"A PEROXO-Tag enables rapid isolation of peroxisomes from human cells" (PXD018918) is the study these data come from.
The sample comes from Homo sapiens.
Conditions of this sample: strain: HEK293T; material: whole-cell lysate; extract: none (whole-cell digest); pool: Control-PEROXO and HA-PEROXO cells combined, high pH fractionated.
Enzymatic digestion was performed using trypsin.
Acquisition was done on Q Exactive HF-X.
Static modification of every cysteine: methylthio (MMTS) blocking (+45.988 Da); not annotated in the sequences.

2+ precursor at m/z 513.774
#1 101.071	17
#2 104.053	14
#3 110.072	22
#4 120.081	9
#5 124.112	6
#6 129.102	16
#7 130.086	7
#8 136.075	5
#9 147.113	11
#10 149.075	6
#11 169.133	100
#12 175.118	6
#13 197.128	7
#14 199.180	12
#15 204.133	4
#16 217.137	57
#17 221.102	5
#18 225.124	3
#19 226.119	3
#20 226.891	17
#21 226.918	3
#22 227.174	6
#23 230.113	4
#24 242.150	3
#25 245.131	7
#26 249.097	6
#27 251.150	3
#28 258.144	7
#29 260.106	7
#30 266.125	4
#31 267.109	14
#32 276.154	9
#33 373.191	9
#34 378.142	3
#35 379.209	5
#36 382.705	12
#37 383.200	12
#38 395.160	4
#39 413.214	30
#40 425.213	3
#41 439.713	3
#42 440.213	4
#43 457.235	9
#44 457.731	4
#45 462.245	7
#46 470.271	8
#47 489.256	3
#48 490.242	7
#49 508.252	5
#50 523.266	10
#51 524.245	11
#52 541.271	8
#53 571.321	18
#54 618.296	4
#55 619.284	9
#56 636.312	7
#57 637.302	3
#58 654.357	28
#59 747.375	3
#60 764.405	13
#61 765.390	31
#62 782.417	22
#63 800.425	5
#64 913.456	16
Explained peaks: 147.113 is y1 +K, 276.154 is y2 +E, 413.214 is y3 +H, 541.271 is y4 +Q, 654.357 is y5 +L, 782.417 is y6 +Q, 913.456 is y7 +M, 457.235 is y7++, 245.131 is b2 +LM, 373.191 is b3 +Q, 129.102 is y1-H2O, 130.086 is y1-NH3, 258.144 is y2-H2O, 523.266 is y4-H2O, 524.245 is y4-NH3, 764.405 is y6-H2O, 765.390 is y6-NH3, 382.705 is y6-H2O++, 383.200 is y6-NH3++, 217.137 is a2, 242.150 is QL internal, 249.097 is HE-H2O internal, 260.106 is MQ internal, 266.125 is QH internal, 267.109 is HE internal, 379.209 is LQH internal, 508.252 is LQHE internal, 101.071 is immonium Q, 104.053 is immonium M, 110.072 is immonium H
Top candidate: LMQLQHEK 0.99
Mods: none
Monoisotopic mass: 1025.5328 Da
Bonds covered: 7 of 7
Protein: Coiled-coil domain-containing protein 6 (CCDC6, Q16204)
Neutral mass: 1025.533 Da
Order not fixed by the main ion series: none